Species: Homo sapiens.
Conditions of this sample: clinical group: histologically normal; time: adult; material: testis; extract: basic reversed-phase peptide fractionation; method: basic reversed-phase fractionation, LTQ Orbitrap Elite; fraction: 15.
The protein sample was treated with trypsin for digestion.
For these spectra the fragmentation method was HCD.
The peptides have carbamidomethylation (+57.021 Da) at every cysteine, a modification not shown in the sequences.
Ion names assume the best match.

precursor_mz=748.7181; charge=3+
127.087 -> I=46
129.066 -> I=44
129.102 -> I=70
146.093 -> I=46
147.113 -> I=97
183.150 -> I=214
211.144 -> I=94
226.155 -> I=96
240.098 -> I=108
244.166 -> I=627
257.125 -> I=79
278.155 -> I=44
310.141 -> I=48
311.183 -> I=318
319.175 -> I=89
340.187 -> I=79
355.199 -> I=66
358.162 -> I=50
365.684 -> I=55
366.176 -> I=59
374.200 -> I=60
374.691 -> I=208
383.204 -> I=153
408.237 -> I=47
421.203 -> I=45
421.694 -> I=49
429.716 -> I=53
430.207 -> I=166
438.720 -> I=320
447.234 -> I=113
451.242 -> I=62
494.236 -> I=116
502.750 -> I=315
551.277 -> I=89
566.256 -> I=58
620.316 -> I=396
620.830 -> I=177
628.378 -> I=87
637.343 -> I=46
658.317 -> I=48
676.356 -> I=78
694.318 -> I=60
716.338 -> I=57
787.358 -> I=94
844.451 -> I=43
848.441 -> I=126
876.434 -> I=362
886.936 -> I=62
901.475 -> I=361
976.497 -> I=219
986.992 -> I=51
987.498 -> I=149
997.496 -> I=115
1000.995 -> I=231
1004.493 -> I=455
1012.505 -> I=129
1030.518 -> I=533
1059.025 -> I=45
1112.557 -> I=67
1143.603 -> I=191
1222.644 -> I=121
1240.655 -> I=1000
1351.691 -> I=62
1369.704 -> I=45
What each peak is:
y1 +K	147.11
y2 +P	244.17
y5 +RVE	628.38
y7 +TD	844.45
y8 +G	901.48
y8 2+	451.24
y9 +E	1030.52
y10 +I	1143.60
y11 +P	1240.66
y11 2+	620.83
b3 +GPR	311.18
b4 +P	408.24
b6 +PN[Deamidated]	620.32
b7 2+ +Q	374.69
b8 +Q	876.43
b8 2+	438.72
b9 +Q	1004.49
b9 2+	502.75
b10 2+ +P	551.28
b16 2+	886.94
b18 2+ +VE	1001.00
y1-H2O	129.10
y2-H2O	226.16
y3-H2O	355.20
y9-H2O	1012.51
y11-H2O	1222.64
y12-NH3	1351.69
b7-H2O 2+	365.68
b7-NH3 2+	366.18
b8-H2O 2+	429.72
b8-NH3 2+	430.21
b9-NH3 2+	494.24
a2	127.09
a8	848.44
a9	976.50
int. PI-CO	183.15
int. PI	211.14
int. QQ	257.13
int. PPN[Deamidated]	310.14
int. PIE	340.19
int. PPN[Deamidated]QQ	566.26
int. PPN[Deamidated]QQQ	694.32
Best match: GPRPPN[Deamidated]QQQPIEGTDRVEPK
Confidence in the match: 95%
Precursor mass error: +1.3 ppm | Share of listed intensity explained: 83% | Cleavages seen: 14 of 19 | Source protein: Y-box-binding protein 2 (YBX2, Q9Y2T7) | Protein positions: 237-256 | Protein's organism: Homo sapiens | Residues the ladder does not order: G1-R3, P5-N6, T14-D15, V17-E18